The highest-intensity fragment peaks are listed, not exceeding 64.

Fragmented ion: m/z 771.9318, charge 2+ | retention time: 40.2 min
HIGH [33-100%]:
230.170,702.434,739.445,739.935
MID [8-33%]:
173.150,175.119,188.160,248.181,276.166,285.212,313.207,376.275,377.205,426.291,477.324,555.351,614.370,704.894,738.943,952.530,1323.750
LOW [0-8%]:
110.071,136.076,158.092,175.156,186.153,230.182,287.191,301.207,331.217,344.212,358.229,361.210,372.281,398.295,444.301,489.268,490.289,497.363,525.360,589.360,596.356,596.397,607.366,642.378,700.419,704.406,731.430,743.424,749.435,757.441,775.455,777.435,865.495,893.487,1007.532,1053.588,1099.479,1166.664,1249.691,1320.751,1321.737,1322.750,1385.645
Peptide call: (tmt)-M(ox)LTSYPQTK(tmt) 99%
PTMs: a TMT 6/10/11-plex tag on the N-terminus, oxidation on M1 and a TMT 6/10/11-plex tag on K9
Precursor error: -2.5 ppm
Matched intensity: 49%
Species: Oreochromis niloticus
Measured neutral mass: 1541.849 Da
Order not shown by the fragments: P6-Q7
Fragment ions:
ion	m/z
y1	376.28
y2	477.32
y4	702.43
y5	865.50
y6	952.53
y8	1166.66
b1	377.21
b2	490.29
b2-CH4SO	426.29
b4-CH4SO	614.37
b5-CH4SO	777.44
precursor-CH4SO²⁺	739.94
imm Y	136.08
intact tag	230.17

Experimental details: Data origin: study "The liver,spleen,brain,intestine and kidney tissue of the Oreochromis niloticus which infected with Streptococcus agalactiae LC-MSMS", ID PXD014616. Sample species: Oreochromis niloticus niloticus. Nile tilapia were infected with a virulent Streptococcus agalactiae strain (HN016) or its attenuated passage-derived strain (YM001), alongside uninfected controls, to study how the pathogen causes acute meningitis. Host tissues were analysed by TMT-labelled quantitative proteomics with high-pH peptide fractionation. Conditions of this sample: fraction: 10. Proteins were digested with trypsin. Fragmentation by HCD; spectra measured on Q Exactive.